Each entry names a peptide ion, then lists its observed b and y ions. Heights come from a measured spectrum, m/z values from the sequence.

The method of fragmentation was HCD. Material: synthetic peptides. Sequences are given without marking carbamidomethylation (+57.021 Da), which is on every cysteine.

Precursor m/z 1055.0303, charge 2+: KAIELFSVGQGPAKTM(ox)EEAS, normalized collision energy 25
> mz[313.223]=10 (b3)
> mz[442.266]=10 (b4)
> mz[555.350]=23 (b5)
> mz[582.208]=3 (y5)
> mz[683.255]=10 (y6)
> mz[702.419]=37 (b6)
> mz[764.430]=3 (b15 2+)
> mz[789.451]=13 (b7)
> mz[811.350]=10 (y7)
> mz[837.948]=13 (b16 2+)
> mz[888.519]=47 (b8)
> mz[902.469]=30 (b17 2+)
> mz[945.540]=10 (b9)
> mz[955.464]=3 (y18 2+)
> mz[966.990]=63 (b18 2+)
> mz[979.440]=13 (y9)
> mz[1002.509]=100 (b19 2+)
> mz[1036.462]=37 (y10)
> mz[1073.599]=30 (b10)
> mz[1130.620]=13 (b11)
> mz[1221.542]=33 (y12)
> mz[1298.710]=7 (b13)
> mz[1320.610]=10 (y13)
> mz[1407.642]=10 (y14)
> mz[1426.805]=3 (b14)

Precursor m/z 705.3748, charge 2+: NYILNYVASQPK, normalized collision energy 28
> mz[147.113]=3 (y1)
> mz[244.166]=32 (y2)
> mz[278.114]=90 (b2)
> mz[372.224]=7 (y3)
> mz[391.198]=98 (b3)
> mz[459.256]=20 (y4)
> mz[504.282]=9 (b4)
> mz[530.293]=32 (y5)
> mz[618.325]=3 (b5)
> mz[629.362]=36 (y6)
> mz[781.388]=6 (b6)
> mz[792.425]=28 (y7)
> mz[880.456]=2 (b7)
> mz[906.468]=68 (y8)
> mz[951.493]=1 (b8)
> mz[1019.552]=100 (y9)
> mz[1132.636]=48 (y10)

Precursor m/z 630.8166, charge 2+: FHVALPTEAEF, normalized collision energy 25
> mz[166.086]=62 (y1)
> mz[285.135]=9 (b2)
> mz[295.129]=14 (y2)
> mz[333.192]=2 (b6 2+)
> mz[366.166]=7 (y3)
> mz[383.716]=6 (b7 2+)
> mz[384.203]=11 (b3)
> mz[448.237]=54 (b8 2+)
> mz[455.240]=21 (b4)
> mz[483.756]=56 (b9 2+)
> mz[495.209]=2 (y4)
> mz[548.277]=23 (b10 2+)
> mz[568.324]=100 (b5)
> mz[596.256]=1 (y5)
> mz[665.377]=5 (b6)
> mz[693.309]=31 (y6)
> mz[766.425]=17 (b7)
> mz[806.393]=2 (y7)
> mz[895.467]=65 (b8)
> mz[966.504]=75 (b9)
> mz[1095.547]=50 (b10)

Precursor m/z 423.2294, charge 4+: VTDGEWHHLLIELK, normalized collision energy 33
> mz[147.113]=66 (y1)
> mz[201.123]=15 (b2)
> mz[260.197]=100 (y2)
> mz[389.239]=24 (y3)
> mz[433.279]=15 (y7 2+)
> mz[458.922]=6 (y11 3+)
> mz[481.709]=6 (b8 2+)
> mz[497.265]=4 (y12 3+)
> mz[501.808]=30 (y8 2+)
> mz[502.324]=58 (y4)
> mz[538.251]=3 (b9 2+)
> mz[594.848]=20 (y9 2+)
> mz[615.408]=29 (y5)
> mz[659.369]=5 (y10 2+)
> mz[687.880]=49 (y11 2+)
> mz[728.492]=27 (y6)
> mz[745.394]=30 (y12 2+)
> mz[825.353]=3 (b7)
> mz[865.551]=41 (y7)
> mz[962.411]=5 (b8)
> mz[1002.609]=11 (y8)
> mz[1188.689]=1 (y9)

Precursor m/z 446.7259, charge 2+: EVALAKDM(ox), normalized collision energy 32
> mz[166.053]=4 (y1)
> mz[229.118]=15 (b2)
> mz[281.080]=29 (y2)
> mz[297.152]=7 (y5 2+)
> mz[300.155]=5 (b3)
> mz[409.175]=43 (y3)
> mz[480.212]=100 (y4)
> mz[593.296]=29 (y5)
> mz[664.333]=37 (y6)

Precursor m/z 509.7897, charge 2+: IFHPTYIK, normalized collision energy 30
> mz[147.113]=20 (y1)
> mz[260.197]=8 (y2)
> mz[261.160]=6 (b2)
> mz[311.184]=2 (y5 2+)
> mz[379.713]=64 (y6 2+)
> mz[398.219]=44 (b3)
> mz[423.260]=7 (y3)
> mz[453.248]=14 (y7 2+)
> mz[524.308]=12 (y4)
> mz[596.319]=2 (b5)
> mz[621.361]=100 (y5)
> mz[758.420]=27 (y6)
> mz[759.382]=17 (b6)
> mz[872.466]=4 (b7)
> mz[905.488]=8 (y7)

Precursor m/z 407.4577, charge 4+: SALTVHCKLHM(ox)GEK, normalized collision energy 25
> mz[147.113]=14 (y1)
> mz[159.076]=24 (b2)
> mz[309.139]=2 (y5 2+)
> mz[333.177]=3 (y3)
> mz[383.206]=18 (b10 3+)
> mz[385.851]=10 (y9 3+)
> mz[418.874]=4 (y10 3+)
> mz[429.729]=1 (y7 2+)
> mz[452.557]=20 (y11 3+)
> mz[480.212]=4 (y4)
> mz[490.251]=100 (y12 3+)
> mz[509.744]=7 (y8 2+)
> mz[513.931]=18 (y13 3+)
> mz[574.306]=7 (b10 2+)
> mz[578.273]=26 (y9 2+)
> mz[617.271]=4 (y5)
> mz[627.808]=19 (y10 2+)
> mz[678.332]=36 (y11 2+)
> mz[730.355]=2 (y6)
> mz[734.874]=2 (y12 2+)
> mz[858.450]=1 (y7)
> mz[1018.481]=2 (y8)

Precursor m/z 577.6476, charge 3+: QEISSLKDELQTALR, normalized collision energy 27
> mz[175.119]=8 (y1)
> mz[230.648]=3 (y4 2+)
> mz[258.108]=21 (b2)
> mz[288.203]=6 (y2)
> mz[294.677]=5 (y5 2+)
> mz[351.219]=2 (y6 2+)
> mz[359.240]=16 (y3)
> mz[371.193]=7 (b3)
> mz[460.288]=60 (y4)
> mz[537.301]=20 (y9 2+)
> mz[588.346]=53 (y5)
> mz[593.843]=14 (y10 2+)
> mz[637.359]=31 (y11 2+)
> mz[680.875]=100 (y12 2+)
> mz[701.430]=13 (y6)
> mz[737.417]=65 (y13 2+)
> mz[801.938]=11 (y14 2+)
> mz[830.473]=7 (y7)
> mz[901.463]=2 (b8)
> mz[945.500]=19 (y8)
> mz[1073.595]=4 (y9)

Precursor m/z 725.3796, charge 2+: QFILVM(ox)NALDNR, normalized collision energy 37
> mz[175.119]=13 (y1)
> mz[276.134]=50 (b2)
> mz[289.162]=100 (y2)
> mz[389.218]=36 (b3)
> mz[404.189]=13 (y3)
> mz[425.198]=1 (y7 2+)
> mz[502.302]=3 (b4)
> mz[517.273]=13 (y4)
> mz[588.310]=15 (y5)
> mz[702.353]=31 (y6)
> mz[849.388]=23 (y7)
> mz[948.457]=16 (y8)
> mz[1061.541]=14 (y9)
> mz[1174.625]=6 (y10)

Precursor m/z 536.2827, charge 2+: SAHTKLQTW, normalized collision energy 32
> mz[159.076]=13 (b2)
> mz[205.097]=69 (y1)
> mz[296.135]=42 (b3)
> mz[306.145]=90 (y2)
> mz[383.714]=7 (b7 2+)
> mz[397.183]=27 (b4)
> mz[434.238]=22 (b8 2+)
> mz[457.248]=100 (y7 2+)
> mz[492.767]=11 (y8 2+)
> mz[525.278]=20 (b5)
> mz[638.362]=23 (b6)
> mz[675.382]=17 (y5)
> mz[766.421]=34 (b7)
> mz[776.430]=52 (y6)
> mz[867.468]=19 (b8)
> mz[913.489]=18 (y7)

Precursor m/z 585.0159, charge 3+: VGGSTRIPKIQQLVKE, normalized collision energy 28
> mz[148.060]=38 (y1)
> mz[157.097]=13 (b2)
> mz[214.119]=3 (b3)
> mz[276.155]=46 (y2)
> mz[336.195]=1 (b7 2+)
> mz[372.716]=2 (y6 2+)
> mz[375.224]=7 (y3)
> mz[384.722]=1 (b8 2+)
> mz[429.258]=5 (y7 2+)
> mz[448.769]=7 (b9 2+)
> mz[488.308]=5 (y4)
> mz[493.306]=2 (y8 2+)
> mz[505.311]=15 (b10 2+)
> mz[558.299]=6 (b6)
> mz[569.341]=8 (b11 2+)
> mz[616.366]=8 (y5)
> mz[633.370]=13 (b12 2+)
> mz[671.383]=27 (b7)
> mz[676.425]=7 (y11 2+)
> mz[689.912]=35 (b13 2+)
> mz[726.948]=4 (y12 2+)
> mz[739.446]=76 (b14 2+)
> mz[744.425]=11 (y6)
> mz[770.464]=3 (y13 2+)
> mz[798.975]=27 (y14 2+)
> mz[803.494]=34 (b15 2+)
> mz[827.486]=100 (y15 2+)
> mz[857.509]=7 (y7)
> mz[896.531]=9 (b9)
> mz[985.604]=1 (y8)
> mz[1009.615]=4 (b10)